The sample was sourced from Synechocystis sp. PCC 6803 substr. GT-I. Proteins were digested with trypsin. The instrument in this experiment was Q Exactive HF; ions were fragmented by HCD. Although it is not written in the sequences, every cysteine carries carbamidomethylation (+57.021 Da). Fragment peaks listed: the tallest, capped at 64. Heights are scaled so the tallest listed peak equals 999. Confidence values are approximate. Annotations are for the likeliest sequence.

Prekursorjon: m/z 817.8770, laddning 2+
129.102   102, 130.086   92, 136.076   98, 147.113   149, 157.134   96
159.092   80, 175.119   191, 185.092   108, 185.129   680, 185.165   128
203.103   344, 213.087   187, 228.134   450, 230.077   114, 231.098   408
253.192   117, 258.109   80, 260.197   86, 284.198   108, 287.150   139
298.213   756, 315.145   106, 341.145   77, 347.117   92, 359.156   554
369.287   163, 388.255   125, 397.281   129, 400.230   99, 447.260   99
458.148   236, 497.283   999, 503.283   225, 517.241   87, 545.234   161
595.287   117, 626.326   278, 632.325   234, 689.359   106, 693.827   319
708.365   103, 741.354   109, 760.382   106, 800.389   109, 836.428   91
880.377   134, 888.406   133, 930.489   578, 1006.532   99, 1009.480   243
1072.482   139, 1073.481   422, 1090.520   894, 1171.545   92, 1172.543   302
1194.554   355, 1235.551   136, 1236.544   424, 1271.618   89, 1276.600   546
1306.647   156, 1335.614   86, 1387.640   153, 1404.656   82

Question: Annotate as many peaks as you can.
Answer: 1090.52 = y9, 930.49 = y8, 359.16 = b3, 1276.60 = y10, 231.10 = b2, 203.10 = a2, 693.83 = y11-18^2, 632.33 = y5, 503.28 = y4, 213.09 = b2-18, 545.23 = b4, 1387.64 = y11-17, 147.11 = y1, 287.15 = int QW-28, 388.26 = y3, 760.38 = y6, 315.15 = int QW, 129.10 = y1-18, 130.09 = y1-17, 347.12 = int WC, 517.24 = a4, 260.20 = y2, 1404.66 = y11, 159.09 = imm. W, 258.11 = int EQ, 341.15 = b3-18

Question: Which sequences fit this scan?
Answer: TEQWCIGQEDQLK
Posterior probability: 0.99

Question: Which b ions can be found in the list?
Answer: b2, b3 and b4.

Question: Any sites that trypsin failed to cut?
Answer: It has none.

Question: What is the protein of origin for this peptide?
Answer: Monoglucosyldiacylglycerol epimerase (MgdE, P74167), residues 232 to 244.